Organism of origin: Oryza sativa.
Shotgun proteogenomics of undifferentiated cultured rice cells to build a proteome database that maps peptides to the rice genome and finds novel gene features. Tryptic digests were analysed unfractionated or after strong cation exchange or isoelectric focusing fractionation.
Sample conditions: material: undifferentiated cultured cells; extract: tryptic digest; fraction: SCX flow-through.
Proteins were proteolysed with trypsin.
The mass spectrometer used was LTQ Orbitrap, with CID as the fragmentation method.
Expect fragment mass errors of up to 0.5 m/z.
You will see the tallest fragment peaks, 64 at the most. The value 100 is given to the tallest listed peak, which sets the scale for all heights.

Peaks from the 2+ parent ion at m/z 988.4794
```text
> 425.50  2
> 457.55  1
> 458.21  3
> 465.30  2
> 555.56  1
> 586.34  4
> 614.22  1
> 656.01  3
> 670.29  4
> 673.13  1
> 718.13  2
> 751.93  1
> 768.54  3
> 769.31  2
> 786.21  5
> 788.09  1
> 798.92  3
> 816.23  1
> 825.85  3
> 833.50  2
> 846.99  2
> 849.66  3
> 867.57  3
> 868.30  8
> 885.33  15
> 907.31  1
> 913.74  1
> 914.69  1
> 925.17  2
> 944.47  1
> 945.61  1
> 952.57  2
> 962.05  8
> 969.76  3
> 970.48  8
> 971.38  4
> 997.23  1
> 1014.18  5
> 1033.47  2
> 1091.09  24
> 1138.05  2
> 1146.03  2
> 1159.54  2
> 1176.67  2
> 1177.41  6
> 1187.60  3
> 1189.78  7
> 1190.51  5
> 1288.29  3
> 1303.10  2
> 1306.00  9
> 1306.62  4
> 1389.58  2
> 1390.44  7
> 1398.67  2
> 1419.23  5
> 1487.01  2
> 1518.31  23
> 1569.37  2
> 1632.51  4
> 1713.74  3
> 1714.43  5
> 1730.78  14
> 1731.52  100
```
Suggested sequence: EDNNLSLVEYELVNVPE
Confidence in the match: 95%
Mods: none | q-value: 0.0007 | Precursor neutral mass: 1974.944 Da | Order not fixed by the main ion series: E1-L5, S6-L7, V15-E17
Ion assignments: 458.21 (y4); 670.29 (y6); 798.92 (y7); 962.05 (y8); 1091.09 (y9); 1190.51 (y10); 1390.44 (y12); 786.21 (b7); 885.33 (b8); 1014.18 (b9); 1177.41 (b10); 1419.23 (b12); 1518.31 (b13); 1632.51 (b14); 656.01 (b6-NH3); 868.30 (b8-NH3); 1288.29 (b11-H2O); 1731.52 (y15 or b15)